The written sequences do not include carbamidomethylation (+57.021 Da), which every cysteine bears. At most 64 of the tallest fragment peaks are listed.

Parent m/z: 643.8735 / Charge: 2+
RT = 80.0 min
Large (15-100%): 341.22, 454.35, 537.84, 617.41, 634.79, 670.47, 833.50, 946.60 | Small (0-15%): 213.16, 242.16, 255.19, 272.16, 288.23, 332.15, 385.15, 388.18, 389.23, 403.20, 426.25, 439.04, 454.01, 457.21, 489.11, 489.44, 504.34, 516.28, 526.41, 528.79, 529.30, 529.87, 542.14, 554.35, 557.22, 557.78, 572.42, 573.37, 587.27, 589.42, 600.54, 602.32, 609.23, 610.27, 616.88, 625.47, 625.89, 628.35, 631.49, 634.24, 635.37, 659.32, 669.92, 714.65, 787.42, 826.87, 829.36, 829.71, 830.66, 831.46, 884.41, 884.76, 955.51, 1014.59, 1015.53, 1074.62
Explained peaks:
- y7, 670.47
- b5, 617.41
- y8, 833.50
- y10^2, 537.84
- b3, 341.22
- y9, 946.60
- parent-H2O^2, 634.79
- b4, 454.35
- y10, 1074.62
- a5, 589.42
- b2, 213.16
- y4, 403.20
- y3, 332.15
Likeliest peptide: LVQLYPGLANAK (confidence 99%)
Formula: C60H99N15O16
Calculated monoisotopic mass: 1285.7394 Da
Intensity explained: 71%
Cleavages seen: 6 of 11
Protein: isoleucine--tRNA ligase (AB1Y20_019694, A0AB34JWM9)
Taxon: Prymnesium parvum
Neutral mass: 1285.732 Da
Stretches of unproven order: L1-V2, P6-L8, N10-K12

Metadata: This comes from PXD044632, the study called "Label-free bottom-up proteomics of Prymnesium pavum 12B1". Organism: Prymnesium parvum. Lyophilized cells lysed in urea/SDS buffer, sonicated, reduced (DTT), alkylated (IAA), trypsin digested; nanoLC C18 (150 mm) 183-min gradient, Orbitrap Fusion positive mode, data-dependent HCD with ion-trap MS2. Enzymatic digestion was performed using trypsin. Mass spectrometer: Orbitrap Fusion. Fragmentation method: CID. Fragment m/z values are accurate only to about 0.5.